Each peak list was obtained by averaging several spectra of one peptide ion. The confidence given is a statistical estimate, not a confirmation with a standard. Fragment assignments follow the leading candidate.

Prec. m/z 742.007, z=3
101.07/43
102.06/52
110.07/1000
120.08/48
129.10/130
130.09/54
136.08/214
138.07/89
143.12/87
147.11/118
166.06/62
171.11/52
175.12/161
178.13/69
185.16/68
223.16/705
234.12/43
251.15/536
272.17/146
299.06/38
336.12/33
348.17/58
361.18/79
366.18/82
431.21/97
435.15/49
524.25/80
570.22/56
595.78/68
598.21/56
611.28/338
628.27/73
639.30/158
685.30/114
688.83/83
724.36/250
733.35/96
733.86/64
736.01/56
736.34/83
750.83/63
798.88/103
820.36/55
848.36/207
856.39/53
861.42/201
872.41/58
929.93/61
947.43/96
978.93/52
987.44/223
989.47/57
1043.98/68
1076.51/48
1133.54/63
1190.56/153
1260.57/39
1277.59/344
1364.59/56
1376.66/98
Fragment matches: 175.12 -> y1, 361.18 -> y3, 524.25 -> y4, 611.28 -> y5, 724.36 -> y6, 861.42 -> y7, 431.21 -> y7^2, 989.47 -> y8, 1076.51 -> y9, 1133.54 -> y10, 1190.56 -> y11, 595.78 -> y11^2, 1277.59 -> y12, 639.30 -> y12^2, 1376.66 -> y13, 688.83 -> y13^2, 798.88 -> y15^2, 856.39 -> y16^2, 929.93 -> y17^2, 987.44 -> y18^2, 1043.98 -> y19^2, 251.15 -> b2, 366.18 -> b3, 628.27 -> b5, 685.30 -> b6, 848.36 -> b7, 947.43 -> b8, 750.83 -> b14^2, 1260.57 -> y12-NH3, 348.17 -> b3-H2O, 223.16 -> a2, 820.36 -> a7, 736.01 -> prec-H2O^3, 736.34 -> prec-NH3^3, 336.12 -> internal DGY, 435.15 -> internal DFDG, 101.07 -> imm Q, 102.06 -> imm E, 110.07 -> imm H, 120.08 -> imm F, 136.08 -> imm Y
Leading candidate: HIDFDGYVSGGSQHLSYGER (confident)
PTMs: none | Elemental formula: C97H138N28O33 | Calculated monoisotopic mass: 2222.9981 Da | Backbone bonds with an ion: 18 of 19

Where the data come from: Origin (species): Escherichia coli. Acquired with HCD fragmentation.